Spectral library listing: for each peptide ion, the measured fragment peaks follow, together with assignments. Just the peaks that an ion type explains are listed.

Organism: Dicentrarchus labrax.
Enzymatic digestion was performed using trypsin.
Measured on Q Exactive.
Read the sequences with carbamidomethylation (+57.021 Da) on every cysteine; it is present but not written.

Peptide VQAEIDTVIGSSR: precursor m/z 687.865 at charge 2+
ion at 101.071, 33 [immonium Q]; ion at 102.055, 54 [immonium E]; ion at 158.092, 26 [y1-NH3]; ion at 175.119, 100 [y1]; ion at 200.139, 15 [a2]
ion at 211.107, 33 [b2-NH3]; ion at 228.134, 89 [b2]; ion at 299.171, 20 [b3]; ion at 406.204, 40 [y4]; ion at 519.289, 32 [y5]
ion at 678.846, 46 [precursor-H2O^2]; ion at 719.400, 46 [y7]; ion at 834.426, 76 [y8]; ion at 947.511, 51 [y9]; ion at 1076.550, 44 [y10]
ion at 1130.571, 24 [y11-NH3]; ion at 1147.591, 95 [y11]
Confidence: 99%

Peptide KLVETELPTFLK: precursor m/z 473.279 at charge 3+
ion at 102.055, 28 [immonium E]; ion at 120.081, 52 [immonium F]; ion at 129.102, 26 [y1-H2O]; ion at 130.086, 9 [y1-NH3]; ion at 147.113, 22 [y1]
ion at 242.186, 6 [b2]; ion at 260.197, 17 [y2]; ion at 303.187, 23 [y5^2]; ion at 323.244, 5 [b3-H2O]; ion at 328.165, 27 [internal-PTF-H2O]
ion at 341.255, 9 [b3]; ion at 342.130, 5 [internal-ETE-H2O]; ion at 342.202, 4 [internal-LVE]; ion at 346.176, 28 [internal-PTF]; ion at 360.141, 5 [internal-ETE]
ion at 407.265, 24 [y3]; ion at 452.287, 6 [b4-H2O]; ion at 459.209, 8 [internal-VETE]; ion at 459.260, 15 [internal-LPTF]; ion at 470.297, 8 [b4]
ion at 508.313, 23 [y4]; ion at 553.334, 17 [b5-H2O]; ion at 571.345, 10 [b5]; ion at 587.354, 12 [y5-H2O]; ion at 605.365, 100 [y5]
ion at 672.392, 9 [a6]; ion at 682.377, 20 [b6-H2O]; ion at 700.387, 49 [b6]; ion at 718.448, 9 [y6]
Confidence: 90%

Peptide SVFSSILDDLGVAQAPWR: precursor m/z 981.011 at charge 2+
ion at 159.092, 8 [immonium W]; ion at 159.113, 31 [a2]; ion at 175.119, 27 [y1]; ion at 187.108, 33 [b2]; ion at 207.114, 7 [internal-FS-CO]
ion at 227.175, 11 [internal-IL]; ion at 229.118, 10 [internal-LD]; ion at 235.107, 7 [internal-FS]; ion at 334.174, 18 [b3]; ion at 344.145, 7 [internal-LDD]
ion at 403.197, 7 [b4-H2O]; ion at 421.207, 9 [b4]; ion at 441.221, 14 [y3-NH3]; ion at 458.251, 56 [y3]; ion at 490.229, 17 [b5-H2O]
ion at 508.242, 9 [b5]; ion at 529.287, 53 [y4]; ion at 603.313, 20 [b6-H2O]; ion at 657.345, 19 [y5]; ion at 728.383, 59 [y6]
ion at 827.451, 18 [y7]; ion at 884.473, 83 [y8]; ion at 997.558, 48 [y9]; ion at 1112.580, 43 [y10]; ion at 1227.613, 56 [y11]
ion at 1340.697, 100 [y12]; ion at 1453.777, 20 [y13]; ion at 1540.806, 20 [y14]; ion at 1768.892, 8 [b17-H2O]
Confidence: 99%

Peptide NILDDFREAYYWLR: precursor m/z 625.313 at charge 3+
ion at 136.076, 16 [immonium Y]; ion at 158.092, 9 [y1-NH3]; ion at 159.092, 12 [immonium W]; ion at 175.119, 45 [y1]; ion at 200.139, 100 [a2]
ion at 228.134, 22 [b2]; ion at 288.204, 8 [y2]; ion at 652.333, 70 [y9^2]; ion at 709.846, 23 [y10^2]; ion at 767.359, 15 [y11^2]
ion at 800.407, 9 [y5]; ion at 823.901, 64 [y12^2]; ion at 871.446, 8 [y6]; ion at 1000.489, 10 [y7]
Confidence: 99%

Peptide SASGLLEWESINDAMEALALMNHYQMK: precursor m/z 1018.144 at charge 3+
ion at 230.077, 25 [internal-ND]; ion at 243.133, 29 [internal-LE]; ion at 258.145, 44 [internal-SGL]; ion at 278.153, 26 [y2]; ion at 285.120, 78 [b4-H2O]
ion at 298.118, 25 [internal-EW-H2O]; ion at 301.114, 25 [internal-NDA]; ion at 303.130, 27 [b4]; ion at 314.171, 13 [internal-EAL]; ion at 316.129, 37 [internal-EW]
ion at 329.182, 16 [internal-ASGL]; ion at 371.230, 13 [internal-SGLL]; ion at 388.221, 38 [a5]; ion at 389.185, 15 [y3-NH3]; ion at 398.204, 76 [b5-H2O]
ion at 403.162, 26 [internal-WES]; ion at 406.213, 15 [y3]; ion at 416.214, 47 [b5]; ion at 429.214, 16 [internal-LEW]; ion at 501.302, 11 [a6]
ion at 511.288, 39 [b6-H2O]; ion at 529.300, 18 [b6]; ion at 569.275, 41 [y4]; ion at 640.330, 18 [b7-H2O]; ion at 658.341, 13 [b7]
ion at 706.333, 30 [y5]; ion at 820.380, 35 [y6]; ion at 951.418, 69 [y7]; ion at 1040.491, 15 [y18^2]; ion at 1047.472, 11 [y8-NH3]
ion at 1064.500, 52 [y8]; ion at 1118.515, 12 [y9-NH3]; ion at 1135.539, 100 [y9]; ion at 1198.045, 19 [y20^2]; ion at 1231.602, 12 [y10-NH3]
ion at 1248.629, 49 [y10]; ion at 1319.660, 66 [y11]; ion at 1431.672, 12 [y12-NH3]; ion at 1448.699, 40 [y12]; ion at 1449.707, 45 [y12 isotope]
ion at 1579.752, 31 [y13]; ion at 1650.779, 23 [y14]; ion at 1765.813, 20 [y15]; ion at 1879.851, 31 [y16]
Confidence: 99%

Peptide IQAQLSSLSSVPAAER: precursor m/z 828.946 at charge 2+
ion at 175.119, 29 [y1]; ion at 200.103, 22 [internal-QA]; ion at 225.123, 12 [b2-NH3]; ion at 242.150, 86 [b2]; ion at 313.187, 35 [b3]
ion at 328.161, 15 [internal-QAQ]; ion at 424.219, 11 [b4-NH3]; ion at 441.245, 30 [b4]; ion at 526.261, 16 [y5-NH3]; ion at 543.288, 76 [y5]
ion at 642.356, 18 [y6]; ion at 729.386, 22 [y7]; ion at 816.417, 77 [y8]; ion at 929.503, 29 [y9]; ion at 1016.536, 70 [y10]
ion at 1103.569, 100 [y11]; ion at 1216.653, 36 [y12]; ion at 1344.699, 14 [y13]; ion at 1415.743, 26 [y14]; ion at 1416.745, 29 [y14 isotope]
Confidence: 99%